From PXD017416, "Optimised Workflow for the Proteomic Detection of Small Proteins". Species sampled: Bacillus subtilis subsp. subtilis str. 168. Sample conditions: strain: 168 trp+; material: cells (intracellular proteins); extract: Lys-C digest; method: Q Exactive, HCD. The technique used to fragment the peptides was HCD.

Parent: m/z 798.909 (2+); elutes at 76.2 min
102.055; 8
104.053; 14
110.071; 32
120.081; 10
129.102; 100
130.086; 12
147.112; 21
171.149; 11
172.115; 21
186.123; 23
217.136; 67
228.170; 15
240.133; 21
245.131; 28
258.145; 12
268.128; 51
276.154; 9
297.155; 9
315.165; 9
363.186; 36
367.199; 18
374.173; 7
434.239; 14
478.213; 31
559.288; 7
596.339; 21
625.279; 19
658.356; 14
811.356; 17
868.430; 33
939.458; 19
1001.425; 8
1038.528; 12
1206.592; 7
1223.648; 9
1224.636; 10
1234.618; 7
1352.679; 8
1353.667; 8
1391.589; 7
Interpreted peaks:
mz,ion
147.112,y1 +K
276.154,y2 +E
363.186,y3 +S
478.213,y4 +N[Deamidated]
625.279,y5 +F
811.356,y6 +W
939.458,y7 +K
1038.528,y8 +V
1223.648,y10 +GK
1352.679,y11 +E
245.131,b2 +ML
374.173,b3 +E
559.288,b5 +GK
658.356,b6 +V
1234.618,b10
129.102,y1-H2O
130.086,y1-NH3
258.145,y2-H2O
217.136,a2
186.123,GK internal
228.170,KV internal
297.155,EGK-H2O internal
315.165,EGK internal
102.055,imm E
104.053,imm M
120.081,imm F
Interpretation: MLEGKVKWFN[Deamidated]SEK
Confidence in the match: 99%
Modifications: deamidation on N10; Molecular formula: C73H113N17O21S; Protein: Cold shock protein CspB (cspB, P32081); Residues: 1-13; Taxon: Bacillus subtilis; Observed mass: 1595.803 Da; Order not shown by the fragments: M1-L2, G4-K5